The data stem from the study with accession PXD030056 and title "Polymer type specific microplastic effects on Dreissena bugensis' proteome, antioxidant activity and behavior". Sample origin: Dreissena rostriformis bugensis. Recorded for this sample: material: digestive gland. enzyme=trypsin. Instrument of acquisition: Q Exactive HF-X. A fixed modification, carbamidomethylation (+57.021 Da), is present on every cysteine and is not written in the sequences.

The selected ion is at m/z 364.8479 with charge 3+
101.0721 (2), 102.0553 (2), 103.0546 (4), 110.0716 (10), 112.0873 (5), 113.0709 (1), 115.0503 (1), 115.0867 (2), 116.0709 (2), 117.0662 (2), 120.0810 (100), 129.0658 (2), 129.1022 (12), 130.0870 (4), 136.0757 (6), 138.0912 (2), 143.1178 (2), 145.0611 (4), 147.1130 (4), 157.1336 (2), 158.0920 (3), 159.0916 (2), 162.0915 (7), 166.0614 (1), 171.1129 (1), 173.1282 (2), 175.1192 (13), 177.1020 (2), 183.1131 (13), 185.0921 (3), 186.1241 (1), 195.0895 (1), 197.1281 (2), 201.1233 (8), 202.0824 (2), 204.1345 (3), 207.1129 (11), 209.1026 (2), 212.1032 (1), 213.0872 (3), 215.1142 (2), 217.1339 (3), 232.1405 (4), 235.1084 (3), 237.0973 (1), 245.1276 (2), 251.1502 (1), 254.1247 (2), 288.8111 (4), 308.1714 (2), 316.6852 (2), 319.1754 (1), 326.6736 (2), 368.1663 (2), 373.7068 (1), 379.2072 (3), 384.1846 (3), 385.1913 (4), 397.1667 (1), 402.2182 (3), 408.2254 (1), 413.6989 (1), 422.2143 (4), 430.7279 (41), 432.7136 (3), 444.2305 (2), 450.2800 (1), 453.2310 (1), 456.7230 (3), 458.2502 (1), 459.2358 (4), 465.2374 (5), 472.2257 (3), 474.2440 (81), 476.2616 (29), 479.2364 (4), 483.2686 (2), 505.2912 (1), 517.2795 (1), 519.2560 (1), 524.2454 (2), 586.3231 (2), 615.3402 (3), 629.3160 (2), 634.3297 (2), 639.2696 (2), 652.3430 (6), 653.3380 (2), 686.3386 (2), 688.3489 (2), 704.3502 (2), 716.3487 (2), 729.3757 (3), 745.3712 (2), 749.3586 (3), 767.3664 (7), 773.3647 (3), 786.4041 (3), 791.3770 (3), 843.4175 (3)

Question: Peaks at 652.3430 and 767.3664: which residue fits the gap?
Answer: Observed difference: 115.0234. Matching residue: aspartate (D). Residue mass: 115.0269.

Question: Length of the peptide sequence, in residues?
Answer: Peptide length = 9 residues.

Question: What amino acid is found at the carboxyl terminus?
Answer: K = lysine.

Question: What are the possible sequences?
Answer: EVPDSDRFK [95%]

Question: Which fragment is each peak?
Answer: 147.11 -> y1; 450.28 -> y3; 652.34 -> y5; 326.67 -> y5^2+; 767.37 -> y6; 384.18 -> y6^2+; 432.71 -> y7^2+; 288.81 -> y7^3+; 129.10 -> y1-18; 130.09 -> y1-17; 217.13 -> y3-17^2+; 634.33 -> y5-18; 749.36 -> y6-18; 102.06 -> a1; 201.12 -> a2; 112.09 -> R-17 immonium; 120.08 -> F immonium